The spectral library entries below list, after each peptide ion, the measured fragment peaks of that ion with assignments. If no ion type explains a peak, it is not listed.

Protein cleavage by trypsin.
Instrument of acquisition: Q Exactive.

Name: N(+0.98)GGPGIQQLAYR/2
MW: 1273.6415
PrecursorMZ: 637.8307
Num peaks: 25
136.076 493 Imm-Y
155.081 172 int(GP)
175.119 596 y1
212.102 92 int(GGP)
325.188 37 int(GPGI)
338.181 394 y2
366.140 143 b5-H2O
384.150 73 b5
409.219 194 y3
469.238 88 a6
479.223 25 b6-H2O
497.232 62 b6
514.779 51 y9-NH3(2+)
522.302 187 y4
523.293 403 y9(2+)
551.802 76 y10(2+)
628.817 82 p-H2O(2+)
650.361 323 y5
761.393 172 y6-NH3
778.419 999 y6
891.504 192 y7
948.525 386 y8
1045.575 115 y9
1102.595 27 y10
1159.622 27 y11
Certainty: high, 99%